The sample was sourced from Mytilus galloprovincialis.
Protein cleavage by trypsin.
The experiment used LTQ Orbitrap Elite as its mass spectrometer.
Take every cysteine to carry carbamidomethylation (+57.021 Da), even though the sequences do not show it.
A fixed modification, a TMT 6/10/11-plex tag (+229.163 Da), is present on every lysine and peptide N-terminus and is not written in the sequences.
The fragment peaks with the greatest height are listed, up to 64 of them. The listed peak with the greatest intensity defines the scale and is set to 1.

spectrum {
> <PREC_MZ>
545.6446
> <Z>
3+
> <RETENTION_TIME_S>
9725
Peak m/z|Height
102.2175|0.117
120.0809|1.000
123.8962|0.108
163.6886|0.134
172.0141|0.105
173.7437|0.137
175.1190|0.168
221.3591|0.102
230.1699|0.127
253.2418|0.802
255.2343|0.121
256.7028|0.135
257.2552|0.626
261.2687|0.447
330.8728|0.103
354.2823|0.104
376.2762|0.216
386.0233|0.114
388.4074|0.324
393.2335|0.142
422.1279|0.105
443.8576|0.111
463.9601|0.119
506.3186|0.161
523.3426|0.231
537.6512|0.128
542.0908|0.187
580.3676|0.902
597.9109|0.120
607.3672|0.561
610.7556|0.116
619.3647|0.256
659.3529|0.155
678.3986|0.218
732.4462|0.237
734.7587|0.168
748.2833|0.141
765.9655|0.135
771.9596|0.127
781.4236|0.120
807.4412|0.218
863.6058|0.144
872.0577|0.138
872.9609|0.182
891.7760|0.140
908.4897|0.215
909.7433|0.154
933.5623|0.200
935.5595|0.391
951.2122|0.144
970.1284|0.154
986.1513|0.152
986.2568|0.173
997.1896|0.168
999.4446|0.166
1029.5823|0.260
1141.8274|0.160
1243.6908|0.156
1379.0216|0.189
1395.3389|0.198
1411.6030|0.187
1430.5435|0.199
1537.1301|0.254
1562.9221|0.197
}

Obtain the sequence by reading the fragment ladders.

With m/z 545.6446 and charge 3+, the precursor has a neutral mass of 1633.912 Da.

Stepping through the y ions from the C-terminus, beginning from water plus a proton (19.018):
y1 376.2762: +357.2584 = K(+229.16)
y2 523.3426: +147.0664 = F
y3 580.3676: +57.0250 = G
Subtract the last y ion from the whole peptide (MH+): 1054.55 = an open gap

b series, read from the N-terminus, beginning at a proton (1.007):
b1 393.2335: +392.2262 = Y with the terminal +229.16
b2 506.3186: +113.0851 = L/I
b3 607.3672: +101.0486 = T
b4 678.3986: +71.0314 = A
b5 807.4412: +129.0426 = E
b6 908.4897: +101.0485 = T

Joining the ladders at b 908.4897 and y 580.3676: 147.07 = F

The peptide in the match is YLTAETFGFK, at 1633.912 Da by calculation. The mass differences alone cannot distinguish L from I.

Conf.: confident
Labelled peaks: 120.08 [imm F], 230.17 [whole tag], 376.28 [y1], 393.23 [b1], 506.32 [b2], 523.34 [y2], 580.37 [y3], 607.37 [b3], 678.40 [b4], 807.44 [b5], 908.49 [b6]